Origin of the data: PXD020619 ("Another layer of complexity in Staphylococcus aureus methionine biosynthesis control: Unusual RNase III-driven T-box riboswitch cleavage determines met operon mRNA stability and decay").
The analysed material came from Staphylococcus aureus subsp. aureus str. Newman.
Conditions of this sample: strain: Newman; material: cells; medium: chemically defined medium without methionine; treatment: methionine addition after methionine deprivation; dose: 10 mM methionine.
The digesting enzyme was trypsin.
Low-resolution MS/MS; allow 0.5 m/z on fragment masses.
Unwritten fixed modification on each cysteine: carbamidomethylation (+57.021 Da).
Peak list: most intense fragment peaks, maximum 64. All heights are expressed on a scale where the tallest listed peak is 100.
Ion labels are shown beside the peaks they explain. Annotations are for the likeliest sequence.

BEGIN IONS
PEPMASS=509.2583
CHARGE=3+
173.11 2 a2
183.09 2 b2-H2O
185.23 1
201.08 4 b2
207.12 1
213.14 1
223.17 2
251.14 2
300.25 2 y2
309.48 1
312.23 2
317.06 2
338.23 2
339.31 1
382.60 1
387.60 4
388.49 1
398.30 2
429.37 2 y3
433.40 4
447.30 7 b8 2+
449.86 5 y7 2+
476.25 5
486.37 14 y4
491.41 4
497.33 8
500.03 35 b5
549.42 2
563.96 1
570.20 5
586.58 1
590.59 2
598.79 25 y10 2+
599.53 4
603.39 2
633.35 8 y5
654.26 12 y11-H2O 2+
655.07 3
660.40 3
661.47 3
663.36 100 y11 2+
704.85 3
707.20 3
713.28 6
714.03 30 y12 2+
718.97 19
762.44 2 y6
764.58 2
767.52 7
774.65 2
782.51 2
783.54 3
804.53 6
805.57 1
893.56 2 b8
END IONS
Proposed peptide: VTEGLQK(+8.01)EFGEDR(+10.01) (0.99)
Formula: C52[13C]12H102N12[15N]6O24
Monoisotopic mass: 1524.7539 Da
Mass error: -0.5 ppm
Intensity explained: 67%
Backbone bonds with an ion: 10 of 12
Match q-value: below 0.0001
Residues the ladder does not order: G4-L5, D12-R13